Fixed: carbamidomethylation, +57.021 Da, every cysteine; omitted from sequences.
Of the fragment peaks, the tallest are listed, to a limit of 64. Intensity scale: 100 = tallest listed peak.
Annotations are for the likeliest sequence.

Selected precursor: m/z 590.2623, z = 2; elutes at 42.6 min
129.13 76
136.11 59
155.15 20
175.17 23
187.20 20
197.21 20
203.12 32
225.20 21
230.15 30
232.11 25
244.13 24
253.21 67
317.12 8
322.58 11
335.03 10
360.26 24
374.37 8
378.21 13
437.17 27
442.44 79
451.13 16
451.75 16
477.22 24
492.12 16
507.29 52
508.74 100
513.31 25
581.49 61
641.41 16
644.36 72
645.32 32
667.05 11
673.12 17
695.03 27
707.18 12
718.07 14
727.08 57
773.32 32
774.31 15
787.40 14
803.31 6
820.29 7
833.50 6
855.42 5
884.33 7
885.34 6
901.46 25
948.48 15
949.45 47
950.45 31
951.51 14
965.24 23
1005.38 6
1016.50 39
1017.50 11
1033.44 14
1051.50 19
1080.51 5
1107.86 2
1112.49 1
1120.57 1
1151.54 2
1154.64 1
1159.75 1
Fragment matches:
m/z 175.17: y1
m/z 232.11: y2
m/z 360.26: y3
m/z 507.29: y4
m/z 644.36: y5
m/z 773.32: y6
m/z 901.46: y7
m/z 1016.50: y8
m/z 508.74: y8++
m/z 820.29: b6
m/z 948.48: b7
m/z 1005.38: b8
m/z 378.21: y6-H2O++
m/z 884.33: y7-NH3
m/z 803.31: b6-NH3
m/z 581.49: precursor-H2O++
m/z 645.32: y5 iso1
m/z 774.31: y6 iso1
m/z 1017.50: y8 iso1
ID: YDQEHFQGR
ID confidence: high
Could also be: n/a
Mods: none
Error: -0.4 ppm
Matched intensity: 37%
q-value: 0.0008
From protein: Crystallin, beta A1b (cryba1b, Q6DGY4)
Position in protein: 19-27
Organism: Danio rerio
Observed mass: 1178.510 Da
Peptide ends: one end was not made by the enzyme
Residues the ladder does not order: none

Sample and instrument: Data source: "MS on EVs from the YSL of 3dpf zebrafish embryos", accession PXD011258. Source organism: Danio rerio. The study characterises extracellular vesicles (exosomes) in zebrafish using CD63-pHluorin as a marker. EVs from cultured zebrafish fibroblasts were profiled first. Then EVs from dissociated 3 dpf embryos expressing CD63-pHluorin in the yolk syncytial layer were enriched by GFP-trap and compared with a background pull-down from non-expressing control embryos. The peptides come from proteins digested with trypsin. Instrument: LTQ Orbitrap (fragmentation by HCD). Expect fragment mass errors of up to 0.5 m/z.